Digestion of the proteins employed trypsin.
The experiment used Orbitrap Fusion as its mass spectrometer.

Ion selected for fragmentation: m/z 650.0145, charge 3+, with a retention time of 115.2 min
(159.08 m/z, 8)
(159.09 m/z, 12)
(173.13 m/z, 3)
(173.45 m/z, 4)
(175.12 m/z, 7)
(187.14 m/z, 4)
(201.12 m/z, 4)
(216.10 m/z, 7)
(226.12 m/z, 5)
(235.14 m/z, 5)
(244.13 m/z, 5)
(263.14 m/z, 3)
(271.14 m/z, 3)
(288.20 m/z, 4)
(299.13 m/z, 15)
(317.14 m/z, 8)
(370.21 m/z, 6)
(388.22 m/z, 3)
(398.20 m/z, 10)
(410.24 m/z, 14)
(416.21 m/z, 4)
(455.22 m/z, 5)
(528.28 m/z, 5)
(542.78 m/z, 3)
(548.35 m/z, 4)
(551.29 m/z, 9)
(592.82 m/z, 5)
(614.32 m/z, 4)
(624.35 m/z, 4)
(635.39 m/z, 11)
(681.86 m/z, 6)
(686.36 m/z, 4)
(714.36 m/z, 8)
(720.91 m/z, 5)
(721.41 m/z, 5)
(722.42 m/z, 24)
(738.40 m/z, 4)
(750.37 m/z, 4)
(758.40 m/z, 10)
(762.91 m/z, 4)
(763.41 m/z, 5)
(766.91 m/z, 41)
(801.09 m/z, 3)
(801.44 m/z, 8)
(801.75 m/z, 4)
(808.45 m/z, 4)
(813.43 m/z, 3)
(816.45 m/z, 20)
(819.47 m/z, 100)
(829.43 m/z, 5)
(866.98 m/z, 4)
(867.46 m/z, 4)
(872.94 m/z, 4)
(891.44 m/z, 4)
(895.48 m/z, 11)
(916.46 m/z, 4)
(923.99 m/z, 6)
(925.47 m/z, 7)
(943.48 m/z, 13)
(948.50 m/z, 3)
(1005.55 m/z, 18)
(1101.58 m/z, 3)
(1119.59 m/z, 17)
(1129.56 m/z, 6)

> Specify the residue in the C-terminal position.
Arginine, written R.

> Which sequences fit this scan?
TGGTVGIDKNWPSSFLLR
Reliability: 99%

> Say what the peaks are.
mz,ion
159.08,b2
159.09,Imm-W
173.13,internal TV-CO
175.12,y1
201.12,internal TV
216.10,b3
244.13,internal DK
288.20,y2
299.13,b4-H2O
317.14,b4
388.22,a5
398.20,b5-H2O
410.24,y7++
416.21,b5
455.22,b6-H2O
548.35,y4
624.35,y10++
635.39,y5
681.86,y11++
722.42,y6
738.40,y12++
758.40,y13-NH3++
766.91,y13++
816.45,y14++
819.47,y7
866.98,y15++
895.48,y16++
923.99,y17++
925.47,b10-H2O
943.48,b10
1005.55,y8
1101.58,y9-H2O
1119.59,y9
1129.56,b11

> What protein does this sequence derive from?
M24 family metallopeptidase (GPL26_04500, A0A3E2VT01, Enterocloster citroniae), residues 93 to 110 (shared; other genes: 1).

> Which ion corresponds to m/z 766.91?
That peak, m/z 766.91, is y13++: the last 13 residues (GIDKNWPSSFLLR), charge 2+.